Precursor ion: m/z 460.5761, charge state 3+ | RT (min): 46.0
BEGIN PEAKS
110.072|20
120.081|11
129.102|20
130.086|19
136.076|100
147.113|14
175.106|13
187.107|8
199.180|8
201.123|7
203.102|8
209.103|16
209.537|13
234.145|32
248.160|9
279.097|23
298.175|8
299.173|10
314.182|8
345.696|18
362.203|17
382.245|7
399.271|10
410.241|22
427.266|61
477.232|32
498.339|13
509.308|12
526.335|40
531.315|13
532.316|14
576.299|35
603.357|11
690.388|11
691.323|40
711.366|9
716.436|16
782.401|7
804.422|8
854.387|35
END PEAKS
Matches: {"KANLVYDVDNTK": "secure"}
Elemental formula: C60H98N16O21; Theoretical neutral mass: 1378.7092 Da; Error: -2.0 ppm; Bonds covered: 9 of 11; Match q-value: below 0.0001; Source protein: ABC transporter substrate-binding protein (BSQ49_11385, A0A3S6QRP2); Organism: Liquorilactobacillus hordei; Observed mass: 1378.706 Da; Stretches of unproven order: K1-N3
Fragment matches:
  136.08 Y immonium
  427.27 b4
  526.34 b5
  691.32 y6
  854.39 y7
  576.30 y5
  477.23 y4
  279.10 int YD
  410.24 b4-NH3
  129.10 y1-H2O
  130.09 y1-NH3
  362.20 y3
  147.11 y1
  498.34 a5
  509.31 b5-NH3
  399.27 a4
  299.17 int ANL
  248.16 y2
  804.42 b7
  314.18 b3

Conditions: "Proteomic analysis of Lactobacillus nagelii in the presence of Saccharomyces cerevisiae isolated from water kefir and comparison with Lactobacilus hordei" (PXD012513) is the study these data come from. Label-free proteomics of water kefir lactic acid bacteria (Lactobacillus nagelii and Lactobacillus hordei) grown alone or in co-culture with Saccharomyces cerevisiae, to predict metabolic exchange between bacteria and yeast. Cultures were grown in water kefir medium for 10 h in triplicate; this dataset holds a single-culture L. hordei run. Sample details: organism: Liquorilactobacillus hordei; strain: TMW 1.1822; material: whole culture cells; treatment: none (single culture); time: 10 hour; medium: water kefir medium. The proteins had been digested by trypsin. The spectra come from Q Exactive HF, and fragmentation was by HCD.